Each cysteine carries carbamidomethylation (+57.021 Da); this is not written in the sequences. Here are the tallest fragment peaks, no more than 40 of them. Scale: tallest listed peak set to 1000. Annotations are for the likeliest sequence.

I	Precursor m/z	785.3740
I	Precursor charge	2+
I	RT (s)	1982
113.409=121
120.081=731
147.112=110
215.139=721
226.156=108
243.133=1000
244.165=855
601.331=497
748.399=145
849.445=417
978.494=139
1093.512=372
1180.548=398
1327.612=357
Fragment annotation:
m/z 147.112: y1
m/z 244.165: y2
m/z 601.331: y6
m/z 748.399: y7
m/z 849.445: y8
m/z 978.494: y9
m/z 1093.512: y10
m/z 1180.548: y11
m/z 1327.612: y12
m/z 243.133: b2
m/z 226.156: y2-H2O
m/z 215.139: a2
m/z 120.081: imm. F
Peptide: LEFSDETFGSNVPK
ID confidence: near certain
Mods: none
Theoretical neutral mass: 1568.7359 Da
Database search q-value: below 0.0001
Protein match: Elongation factor G, mitochondrial (Gfm1, Q8K0D5)
Protein positions: 567-580
Protein's organism: Mus musculus
Measured neutral mass: 1568.733 Da
Stretches of unproven order: L1-E2, G9-V12

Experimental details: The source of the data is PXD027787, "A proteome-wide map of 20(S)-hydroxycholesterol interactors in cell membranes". The specimen is from Mus musculus. Conditions of this sample: strain: NIH3T3; material: cell lysate; extract: biotinylated 20(S)-hydroxycholesterol probe pulldown. Protease for the digest: trypsin. Spectra were acquired by HCD fragmentation.